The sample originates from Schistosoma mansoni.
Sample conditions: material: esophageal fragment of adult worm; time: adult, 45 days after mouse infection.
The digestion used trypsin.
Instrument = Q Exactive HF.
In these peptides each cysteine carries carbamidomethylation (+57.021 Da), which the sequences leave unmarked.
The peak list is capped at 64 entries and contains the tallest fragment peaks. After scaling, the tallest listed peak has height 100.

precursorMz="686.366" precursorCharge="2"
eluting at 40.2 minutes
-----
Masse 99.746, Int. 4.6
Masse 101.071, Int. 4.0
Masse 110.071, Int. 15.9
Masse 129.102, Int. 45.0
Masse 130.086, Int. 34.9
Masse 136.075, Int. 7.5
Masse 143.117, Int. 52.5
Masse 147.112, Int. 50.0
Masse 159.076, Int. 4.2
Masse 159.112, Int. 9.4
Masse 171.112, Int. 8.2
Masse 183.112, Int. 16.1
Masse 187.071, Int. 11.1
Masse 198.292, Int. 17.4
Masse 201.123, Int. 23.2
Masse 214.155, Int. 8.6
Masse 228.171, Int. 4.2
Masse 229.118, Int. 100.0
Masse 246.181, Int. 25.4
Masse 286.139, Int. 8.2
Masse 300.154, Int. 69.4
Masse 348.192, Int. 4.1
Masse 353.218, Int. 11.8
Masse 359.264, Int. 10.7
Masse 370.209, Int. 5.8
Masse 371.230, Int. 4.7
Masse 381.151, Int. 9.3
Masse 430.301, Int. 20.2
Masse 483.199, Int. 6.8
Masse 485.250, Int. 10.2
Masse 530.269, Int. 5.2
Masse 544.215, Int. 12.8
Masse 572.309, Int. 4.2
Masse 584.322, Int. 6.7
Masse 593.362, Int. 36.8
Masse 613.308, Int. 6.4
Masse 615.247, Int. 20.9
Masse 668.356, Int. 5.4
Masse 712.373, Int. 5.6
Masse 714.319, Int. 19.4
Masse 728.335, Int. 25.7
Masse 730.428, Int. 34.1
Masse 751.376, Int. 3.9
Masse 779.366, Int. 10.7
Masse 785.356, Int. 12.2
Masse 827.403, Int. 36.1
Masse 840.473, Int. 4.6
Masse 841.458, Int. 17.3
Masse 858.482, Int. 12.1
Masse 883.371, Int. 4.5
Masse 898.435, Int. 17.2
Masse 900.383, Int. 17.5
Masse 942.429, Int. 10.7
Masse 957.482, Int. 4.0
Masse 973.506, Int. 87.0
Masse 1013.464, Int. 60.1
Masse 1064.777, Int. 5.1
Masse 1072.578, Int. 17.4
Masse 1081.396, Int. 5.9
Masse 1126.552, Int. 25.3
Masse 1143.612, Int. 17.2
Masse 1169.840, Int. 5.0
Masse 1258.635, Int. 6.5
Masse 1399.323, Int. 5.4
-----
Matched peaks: 147.11 (y1+ +K), 246.18 (y2+ +V), 359.26 (y3+ +L), 430.30 (y4+ +A), 593.36 (y5+ +Y), 730.43 (y6+ +H), 858.48 (y7+ +Q), 973.51 (y8+ +D), 1072.58 (y9+ +V), 1143.61 (y10+ +A), 572.31 (y10++), 1258.64 (y11+ +D), 229.12 (b2+ +LD), 300.15 (b3+ +A), 779.37 (b7+), 942.43 (b8+ +Y), 1013.46 (b9+ +A), 1126.55 (b10+ +L), 613.31 (b11++ +V), 129.10 (y1-H2O+), 130.09 (y1-NH3+), 228.17 (y2-H2O+), 841.46 (y7-NH3+), 201.12 (a2+), 751.38 (a7+), 143.12 (int AV-CO), 159.08 (int DA-CO), 171.11 (int AV), 187.07 (int DA), 286.14 (int DAV), 348.19 (int YAL), 381.15 (int DQH), 485.25 (int HYAL), 544.22 (int DQHY), 101.07 (Imm-Q), 110.07 (Imm-H), 136.08 (Imm-Y)
Top candidate: LDAVDQHYALVK, 0.99
Chemical formula: C62H98N16O19
Explained intensity: 75%
Bond coverage: 11 of 11
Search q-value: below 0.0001
Protein match: Spectrin beta chain (A0A3Q0KNV9)
Species: Schistosoma mansoni